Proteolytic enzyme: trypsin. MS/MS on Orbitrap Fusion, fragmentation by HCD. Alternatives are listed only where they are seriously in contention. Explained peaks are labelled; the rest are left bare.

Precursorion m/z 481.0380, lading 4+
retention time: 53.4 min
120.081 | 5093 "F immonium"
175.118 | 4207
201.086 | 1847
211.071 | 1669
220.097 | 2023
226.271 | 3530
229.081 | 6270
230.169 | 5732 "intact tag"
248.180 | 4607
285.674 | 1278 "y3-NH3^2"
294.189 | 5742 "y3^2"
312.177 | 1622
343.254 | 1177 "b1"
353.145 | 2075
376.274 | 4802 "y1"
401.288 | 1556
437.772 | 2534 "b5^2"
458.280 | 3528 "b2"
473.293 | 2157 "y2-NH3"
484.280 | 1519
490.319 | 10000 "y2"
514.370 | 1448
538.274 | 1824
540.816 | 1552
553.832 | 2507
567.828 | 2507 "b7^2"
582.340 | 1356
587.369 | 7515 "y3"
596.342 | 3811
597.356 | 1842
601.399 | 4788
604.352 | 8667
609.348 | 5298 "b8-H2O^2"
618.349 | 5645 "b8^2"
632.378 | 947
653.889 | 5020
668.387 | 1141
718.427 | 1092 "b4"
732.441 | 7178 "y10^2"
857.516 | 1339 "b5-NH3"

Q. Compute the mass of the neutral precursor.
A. First m/z − 1.00728, then × 4: 1920.123 Da.

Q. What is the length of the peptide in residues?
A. It contains 12 residues.

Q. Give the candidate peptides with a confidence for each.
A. (+229.16)-LDFLRPYTVPNK(+229.16) [0.99]